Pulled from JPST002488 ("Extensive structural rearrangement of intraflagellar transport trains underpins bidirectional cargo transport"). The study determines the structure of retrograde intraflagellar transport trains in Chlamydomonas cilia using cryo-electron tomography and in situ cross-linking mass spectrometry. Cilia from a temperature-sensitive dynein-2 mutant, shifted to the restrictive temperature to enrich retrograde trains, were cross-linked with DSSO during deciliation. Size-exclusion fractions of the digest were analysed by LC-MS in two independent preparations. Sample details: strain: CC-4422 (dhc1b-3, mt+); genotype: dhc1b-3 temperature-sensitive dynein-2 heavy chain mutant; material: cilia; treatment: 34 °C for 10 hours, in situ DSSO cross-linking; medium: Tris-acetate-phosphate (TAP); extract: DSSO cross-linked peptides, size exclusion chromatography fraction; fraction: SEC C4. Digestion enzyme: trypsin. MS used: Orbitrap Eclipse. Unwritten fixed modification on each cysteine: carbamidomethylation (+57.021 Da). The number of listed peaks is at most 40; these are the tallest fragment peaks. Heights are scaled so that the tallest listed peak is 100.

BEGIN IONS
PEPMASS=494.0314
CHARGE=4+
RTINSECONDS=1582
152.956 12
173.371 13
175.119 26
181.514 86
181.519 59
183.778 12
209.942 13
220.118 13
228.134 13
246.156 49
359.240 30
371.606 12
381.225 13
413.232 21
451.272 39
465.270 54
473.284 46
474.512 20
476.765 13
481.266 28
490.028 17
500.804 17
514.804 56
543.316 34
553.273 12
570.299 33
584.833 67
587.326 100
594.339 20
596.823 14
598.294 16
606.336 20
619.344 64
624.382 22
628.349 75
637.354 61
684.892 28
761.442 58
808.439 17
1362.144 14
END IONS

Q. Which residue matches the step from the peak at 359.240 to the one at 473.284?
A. The residue matching the gap of 114.044 is asparagine (N), residue mass 114.043.

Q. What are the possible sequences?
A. {"RVLGPTHPAVGTSLNNIAR": "99%"}

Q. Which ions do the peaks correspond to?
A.
m/z 175.119: y1
m/z 246.156: y2
m/z 359.240: y3
m/z 473.284: y4
m/z 587.326: y5
m/z 606.336: y18^3+
m/z 624.382: b6
m/z 761.442: b7
m/z 381.225: b7^2+
m/z 465.270: b9^2+
m/z 514.804: b10^2+
m/z 543.316: b11^2+
m/z 637.354: b13^2+
m/z 570.299: y5-NH3
m/z 584.833: b12-H2O^2+
m/z 628.349: b13-H2O^2+
m/z 684.892: b14-H2O^2+
m/z 228.134: int(LN)

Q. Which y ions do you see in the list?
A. y1, y2, y3, y4, y5 and y18.

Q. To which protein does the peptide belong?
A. SAM domain-containing protein (CHLRE_12g535800v5, A0A2K3D549), residues 2006 to 2024.

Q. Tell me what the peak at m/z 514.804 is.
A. Peak at m/z 514.804, assigned b10^2+: the first 10 residues (RVLGPTHPAV), charge 2+.